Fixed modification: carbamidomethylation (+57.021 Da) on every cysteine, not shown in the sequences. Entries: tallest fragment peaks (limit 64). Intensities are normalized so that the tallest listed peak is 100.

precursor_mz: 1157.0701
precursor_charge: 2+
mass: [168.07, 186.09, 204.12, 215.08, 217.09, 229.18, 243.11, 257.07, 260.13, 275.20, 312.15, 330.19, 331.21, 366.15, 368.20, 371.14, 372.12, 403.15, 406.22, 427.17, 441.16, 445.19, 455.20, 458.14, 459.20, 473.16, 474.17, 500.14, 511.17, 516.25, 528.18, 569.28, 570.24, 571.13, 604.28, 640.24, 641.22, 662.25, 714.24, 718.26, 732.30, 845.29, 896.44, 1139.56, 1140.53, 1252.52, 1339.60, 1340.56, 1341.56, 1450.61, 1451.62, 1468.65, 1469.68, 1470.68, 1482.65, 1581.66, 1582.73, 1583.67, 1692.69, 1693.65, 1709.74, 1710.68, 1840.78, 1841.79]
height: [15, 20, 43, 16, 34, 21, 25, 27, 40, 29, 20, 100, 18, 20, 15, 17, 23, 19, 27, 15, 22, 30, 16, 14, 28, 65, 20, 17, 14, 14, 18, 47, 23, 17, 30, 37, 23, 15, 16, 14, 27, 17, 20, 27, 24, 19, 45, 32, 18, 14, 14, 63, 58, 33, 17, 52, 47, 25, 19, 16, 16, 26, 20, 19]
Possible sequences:
1) TDLE[Methyl]MQIESLNEE[Methyl]LAYMKK | 85%
2) TDLE[Methyl]MQIESLNE[Methyl]ELAYMKK | 5%
These differ only in where the modification sits.
Chemical formula: C100H165N23O35S2 | Theoretical neutral mass: 2312.1280 Da | Precursor error: -1.0 ppm | Measured neutral mass: 2312.126 Da | Order not fixed by the main ion series: T1-D2, N11-E12, E13-L14
What each peak is, taking the likeliest candidate:
- b2, 217.09
- y2, 275.20
- b3-H2O, 312.15
- b3, 330.19
- y3, 406.22
- a4, 445.19
- b4-H2O, 455.20
- b4, 473.16
- b4 isotope, 474.17
- y4, 569.28
- y4 isotope, 570.24
- b5, 604.28
- y5, 640.24
- b6-H2O, 714.24
- b6, 732.30
- b7, 845.29
- y7, 896.44
- y9, 1139.56
- y9 isotope, 1140.53
- y10, 1252.52
- y11, 1339.60
- y11 isotope, 1340.56
- y12-H2O, 1450.61
- y12-NH3, 1451.62
- y12, 1468.65
- y12 isotope, 1469.68
- y13, 1581.66
- y13 isotope, 1582.73
- y14, 1709.74
- y15, 1840.78
- y15 isotope, 1841.79

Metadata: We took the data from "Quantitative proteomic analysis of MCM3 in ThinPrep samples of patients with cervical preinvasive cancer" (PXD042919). Taxonomy: Homo sapiens. The sample: material: cervical cytology cells (ThinPrep liquid-based sample); method: Orbitrap Fusion Lumos, DDA. The protease used was trypsin. The fragment scans are low resolution (about ±0.5 m/z).